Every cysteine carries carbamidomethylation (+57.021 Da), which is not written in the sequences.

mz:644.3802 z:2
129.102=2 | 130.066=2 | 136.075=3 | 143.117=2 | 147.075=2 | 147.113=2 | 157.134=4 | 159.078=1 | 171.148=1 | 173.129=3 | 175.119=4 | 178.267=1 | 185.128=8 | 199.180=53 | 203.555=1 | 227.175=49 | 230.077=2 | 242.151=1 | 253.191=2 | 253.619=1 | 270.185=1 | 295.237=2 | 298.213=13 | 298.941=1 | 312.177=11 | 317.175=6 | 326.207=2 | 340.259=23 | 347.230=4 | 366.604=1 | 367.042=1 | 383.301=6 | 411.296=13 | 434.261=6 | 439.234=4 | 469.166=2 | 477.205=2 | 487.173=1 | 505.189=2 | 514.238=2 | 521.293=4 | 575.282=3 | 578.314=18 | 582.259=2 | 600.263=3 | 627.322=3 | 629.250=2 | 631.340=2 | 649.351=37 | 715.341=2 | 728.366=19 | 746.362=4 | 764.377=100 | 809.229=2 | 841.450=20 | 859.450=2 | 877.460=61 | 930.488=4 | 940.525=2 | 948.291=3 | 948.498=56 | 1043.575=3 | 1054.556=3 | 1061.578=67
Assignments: [(147.113, "y1 +K"), (347.230, "y3 +SL"), (434.261, "y4 +S"), (521.293, "y5 +S"), (578.314, "y6 +G"), (649.351, "y7 +A"), (764.377, "y8 +N(deam)"), (877.460, "y9 +I"), (439.234, "y9²⁺"), (948.498, "y10 +A"), (1061.578, "y11 +L"), (227.175, "b2 +LI"), (340.259, "b3 +L"), (411.296, "b4 +A"), (129.102, "y1-H2O"), (631.340, "y7-H2O"), (746.362, "y8-H2O"), (859.450, "y9-H2O"), (930.488, "y10-H2O"), (1043.575, "y11-H2O"), (199.180, "a2"), (383.301, "a4"), (157.134, "LA-CO internal"), (185.128, "LA internal"), (298.213, "ILA internal")]
Best hit: LILAIN(deam)AGSSSLK
Confidence: 99%
Also possible: none
Modified residues: deamidation on N6; Monoisotopic mass: 1286.7446 Da; Precursor error: +1.0 ppm; Bond coverage: 10 of 12; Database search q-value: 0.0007; Source protein: Acetate kinase (ackA, Q931P6); Protein positions: 4-16; Observed mass: 1286.746 Da; Residues whose order the peaks leave open: S11-L12

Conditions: Material from Staphylococcus aureus was analysed. Proteins were proteolysed with trypsin. Instrument: Orbitrap Fusion Lumos.